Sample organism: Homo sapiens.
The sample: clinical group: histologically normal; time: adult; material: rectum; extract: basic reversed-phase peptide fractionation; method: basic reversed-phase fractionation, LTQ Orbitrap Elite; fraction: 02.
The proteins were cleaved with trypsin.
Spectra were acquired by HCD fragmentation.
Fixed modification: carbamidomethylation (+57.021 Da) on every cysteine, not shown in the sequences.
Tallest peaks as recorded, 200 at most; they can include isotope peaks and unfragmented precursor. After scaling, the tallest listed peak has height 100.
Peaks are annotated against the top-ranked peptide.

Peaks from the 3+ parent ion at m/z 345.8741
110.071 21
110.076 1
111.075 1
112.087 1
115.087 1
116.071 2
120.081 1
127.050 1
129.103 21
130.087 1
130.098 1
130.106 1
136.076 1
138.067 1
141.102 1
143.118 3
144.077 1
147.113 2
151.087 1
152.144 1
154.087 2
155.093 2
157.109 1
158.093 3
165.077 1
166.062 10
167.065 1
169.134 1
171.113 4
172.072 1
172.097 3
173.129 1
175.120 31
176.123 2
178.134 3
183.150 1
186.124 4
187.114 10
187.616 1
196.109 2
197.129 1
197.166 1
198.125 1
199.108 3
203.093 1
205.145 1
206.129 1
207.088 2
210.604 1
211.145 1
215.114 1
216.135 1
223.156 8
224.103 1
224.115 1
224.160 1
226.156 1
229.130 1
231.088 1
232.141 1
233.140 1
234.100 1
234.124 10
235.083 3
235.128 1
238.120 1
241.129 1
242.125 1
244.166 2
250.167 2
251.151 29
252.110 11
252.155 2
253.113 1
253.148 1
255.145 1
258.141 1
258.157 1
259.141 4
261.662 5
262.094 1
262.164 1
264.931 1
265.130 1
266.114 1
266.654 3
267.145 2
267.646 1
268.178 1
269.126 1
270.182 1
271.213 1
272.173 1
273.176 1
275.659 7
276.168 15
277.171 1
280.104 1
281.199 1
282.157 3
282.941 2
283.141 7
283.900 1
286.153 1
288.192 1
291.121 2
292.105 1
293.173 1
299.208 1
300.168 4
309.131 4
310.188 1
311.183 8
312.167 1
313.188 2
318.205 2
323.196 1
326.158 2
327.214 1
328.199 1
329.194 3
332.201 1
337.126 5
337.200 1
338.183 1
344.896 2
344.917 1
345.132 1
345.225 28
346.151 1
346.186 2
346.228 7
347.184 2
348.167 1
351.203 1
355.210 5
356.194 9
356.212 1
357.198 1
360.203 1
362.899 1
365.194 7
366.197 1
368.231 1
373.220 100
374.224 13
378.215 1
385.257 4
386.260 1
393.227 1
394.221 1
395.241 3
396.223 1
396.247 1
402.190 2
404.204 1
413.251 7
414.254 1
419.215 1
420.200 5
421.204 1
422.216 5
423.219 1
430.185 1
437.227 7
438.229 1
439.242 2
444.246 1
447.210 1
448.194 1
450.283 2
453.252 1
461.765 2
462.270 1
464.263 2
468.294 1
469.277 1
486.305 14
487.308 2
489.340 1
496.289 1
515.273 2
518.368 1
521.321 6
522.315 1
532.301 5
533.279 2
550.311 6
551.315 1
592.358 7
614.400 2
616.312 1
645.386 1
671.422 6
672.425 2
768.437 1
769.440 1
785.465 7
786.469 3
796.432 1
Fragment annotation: 175.120 y1 +R, 276.168 y2 +T, 373.220 y3 +P, 187.114 y3^2, 486.305 y4 +L, 614.400 y5 +K, 671.422 y6 +G, 785.465 y7 +N, 461.765 y8^2 +H, 251.151 b2 +LH, 365.194 b3 +N, 422.216 b4 +G, 550.311 b5 +K, 275.659 b5^2, 332.201 b6^2 +L, 157.109 y1-H2O, 158.093 y1-NH3, 258.157 y2-H2O, 259.141 y2-NH3, 355.210 y3-H2O, 356.194 y3-NH3, 468.294 y4-H2O, 469.277 y4-NH3, 768.437 y7-NH3, 453.252 y8-NH3^2, 233.140 b2-H2O, 348.167 b3-NH3, 404.204 b4-H2O, 532.301 b5-H2O, 533.279 b5-NH3, 266.654 b5-H2O^2, 267.145 b5-NH3^2, 645.386 b6-H2O, 323.196 b6-H2O^2, 223.156 a2, 337.200 a3, 394.221 a4, 522.315 a5, 144.077 internal NG-CO, 171.113 internal PT-CO, 172.072 internal NG, 183.150 internal LP-CO, 186.124 internal GK, 199.108 internal PT, 211.145 internal LP, 224.115 internal HN-CO, 252.110 internal HN, 299.208 internal GKL, 300.168 internal NGK, 309.131 internal HNG, 413.251 internal NGKL, 437.227 internal HNGK, 110.071 imm(H), 112.087 imm(R-NH3), 111.075 imm(H) isotope, 176.123 y1 isotope, 187.616 y3^2 isotope, 224.160 a2 isotope, 252.155 b2 isotope, 253.113 internal HN isotope, 267.646 b5-NH3^2 isotope, 277.171 y2 isotope, 356.212 y3-H2O isotope, 357.198 y3-NH3 isotope, 366.197 b3 isotope, 374.224 y3 isotope, 414.254 internal NGKL isotope, 423.219 b4 isotope, 438.229 internal HNGK isotope, 462.270 y8^2 isotope, 487.308 y4 isotope, 551.315 b5 isotope, 672.425 y6 isotope, 769.440 y7-NH3 isotope, 786.469 y7 isotope
Best candidate: LHNGKLPTR
Match confidence: near certain
Not ruled out: -
Modifications: none
Precursor error: +1.9 ppm
Precursor neutral mass: 1034.600 Da